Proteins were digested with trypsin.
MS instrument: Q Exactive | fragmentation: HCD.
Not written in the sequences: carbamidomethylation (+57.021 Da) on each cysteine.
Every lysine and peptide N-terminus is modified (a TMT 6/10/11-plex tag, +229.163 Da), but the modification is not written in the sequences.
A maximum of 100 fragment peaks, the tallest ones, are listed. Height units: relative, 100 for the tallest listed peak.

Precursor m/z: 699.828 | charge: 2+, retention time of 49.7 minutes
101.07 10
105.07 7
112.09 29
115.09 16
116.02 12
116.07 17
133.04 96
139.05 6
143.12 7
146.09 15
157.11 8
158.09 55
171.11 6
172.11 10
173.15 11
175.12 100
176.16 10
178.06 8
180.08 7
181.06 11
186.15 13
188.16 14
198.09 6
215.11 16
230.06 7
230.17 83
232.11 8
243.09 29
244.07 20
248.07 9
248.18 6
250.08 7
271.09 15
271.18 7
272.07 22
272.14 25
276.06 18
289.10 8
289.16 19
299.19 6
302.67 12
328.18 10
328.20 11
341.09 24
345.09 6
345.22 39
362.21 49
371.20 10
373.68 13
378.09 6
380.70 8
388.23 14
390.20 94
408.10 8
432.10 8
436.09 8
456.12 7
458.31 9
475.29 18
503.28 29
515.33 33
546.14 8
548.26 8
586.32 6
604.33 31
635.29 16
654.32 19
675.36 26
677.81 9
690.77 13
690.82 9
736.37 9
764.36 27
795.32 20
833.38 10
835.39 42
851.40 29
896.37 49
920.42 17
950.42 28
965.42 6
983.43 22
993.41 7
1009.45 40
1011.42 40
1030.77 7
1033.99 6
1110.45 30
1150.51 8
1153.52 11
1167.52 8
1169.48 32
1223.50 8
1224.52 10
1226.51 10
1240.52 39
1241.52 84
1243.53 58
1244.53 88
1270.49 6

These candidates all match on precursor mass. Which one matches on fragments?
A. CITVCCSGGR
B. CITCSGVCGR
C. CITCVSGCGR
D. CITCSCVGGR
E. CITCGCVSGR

It's D: CITCSCVGGR. b and y ions matched to peaks: 10 for A, 13 for B, 11 for C, 15 for D and 11 for E.

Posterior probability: 99%
Marked peaks:
175.12	y_1
133.04	imm C(cam)
390.20	b_1
230.17	whole tag
158.09	y_1-NH3
362.21	a_1
896.37	y_8
1009.45	y_9
1011.42	b_6
604.33	b_3
503.28	b_2
851.40	b_5
112.09	imm R-NH3
764.36	b_4
272.14	y_3-NH3
983.43	a_6
795.32	y_7
289.16	y_3
475.29	a_2
635.29	y_6
215.11	y_2-NH3
388.23	y_4
833.38	b_5-H2O
371.20	y_4-NH3
736.37	a_4
690.82	precursor-H2O^2+
1167.52	b_8
157.11	y_1-H2O
548.26	y_5
408.10	internal CSC
993.41	b_6-H2O
586.32	b_3-H2O